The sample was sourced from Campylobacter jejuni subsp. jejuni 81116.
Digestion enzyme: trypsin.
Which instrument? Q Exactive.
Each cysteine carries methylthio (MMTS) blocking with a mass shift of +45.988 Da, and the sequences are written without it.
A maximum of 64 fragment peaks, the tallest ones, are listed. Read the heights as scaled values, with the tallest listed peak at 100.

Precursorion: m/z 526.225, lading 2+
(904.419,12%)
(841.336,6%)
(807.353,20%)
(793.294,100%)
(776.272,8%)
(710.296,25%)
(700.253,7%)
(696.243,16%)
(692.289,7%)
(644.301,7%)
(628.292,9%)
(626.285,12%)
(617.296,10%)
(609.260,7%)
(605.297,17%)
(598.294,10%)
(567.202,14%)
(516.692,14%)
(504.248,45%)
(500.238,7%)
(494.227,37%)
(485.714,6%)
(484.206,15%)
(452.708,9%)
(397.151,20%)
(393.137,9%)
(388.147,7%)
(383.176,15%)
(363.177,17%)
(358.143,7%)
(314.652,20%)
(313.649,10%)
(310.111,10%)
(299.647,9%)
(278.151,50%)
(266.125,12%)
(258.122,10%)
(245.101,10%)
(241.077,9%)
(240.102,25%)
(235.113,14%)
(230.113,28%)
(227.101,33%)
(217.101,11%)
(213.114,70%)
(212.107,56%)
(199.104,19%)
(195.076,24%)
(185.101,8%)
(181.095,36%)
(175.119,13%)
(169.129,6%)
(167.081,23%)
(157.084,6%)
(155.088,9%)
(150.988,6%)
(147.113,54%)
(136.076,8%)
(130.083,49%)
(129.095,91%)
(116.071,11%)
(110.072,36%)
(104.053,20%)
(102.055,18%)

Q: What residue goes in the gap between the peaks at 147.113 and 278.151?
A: Measured gap 131.038 versus residue mass 131.040: a match to methionine (M).

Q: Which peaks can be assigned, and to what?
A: 147.113 is y1; 278.151 is y2; 504.248 is y4; 605.297 is y5; 807.353 is y7; 452.708 is y8++; 484.206 is b5-CH4SO; 710.296 is b7-CH4SO; 841.336 is b8-CH4SO; 217.101 is a2; 494.227 is prec-CH4SO++; 102.055 is immonium E; 104.053 is immonium M

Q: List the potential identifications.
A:
#1 M(ox)PSDTPEMK - secure, 99%